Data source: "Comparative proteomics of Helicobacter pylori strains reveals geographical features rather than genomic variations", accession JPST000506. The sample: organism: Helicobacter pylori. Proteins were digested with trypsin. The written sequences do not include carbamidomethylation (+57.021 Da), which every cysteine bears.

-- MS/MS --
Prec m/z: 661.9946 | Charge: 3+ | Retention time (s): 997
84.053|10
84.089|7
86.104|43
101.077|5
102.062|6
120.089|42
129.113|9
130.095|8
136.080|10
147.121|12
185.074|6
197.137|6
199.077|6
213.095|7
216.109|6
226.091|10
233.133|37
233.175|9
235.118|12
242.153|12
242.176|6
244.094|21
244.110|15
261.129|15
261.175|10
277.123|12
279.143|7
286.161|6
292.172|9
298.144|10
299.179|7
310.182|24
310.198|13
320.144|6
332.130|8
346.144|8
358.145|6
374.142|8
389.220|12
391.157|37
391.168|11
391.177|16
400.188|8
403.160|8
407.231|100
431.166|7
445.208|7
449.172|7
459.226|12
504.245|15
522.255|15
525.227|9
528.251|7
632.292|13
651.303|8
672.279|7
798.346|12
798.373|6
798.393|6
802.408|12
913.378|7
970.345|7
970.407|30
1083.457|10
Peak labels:
ion	m/z
y2	310.182
y3	407.231
y4	522.255
y5	651.303
y6	798.373
y7	913.378
y8	970.407
b2	244.094
b3	391.157
b4	504.245
b5	632.292
b7	802.408
y3-H2O	389.220
y6-NH3++	391.177
b3-NH3	374.142
Assignment: NEFLQLGVLGDFEDPYK, confident, 99%
Precursor mass error: -0.3 ppm
Explained intensity: 38%
Protein: Isoleucine--tRNA ligase (ileS, P56456)
Position in protein: 140-156
Observed mass: 1982.962 Da
Residues whose order the peaks leave open: N1-E2, L6-G7, V8-L9, Y16-K17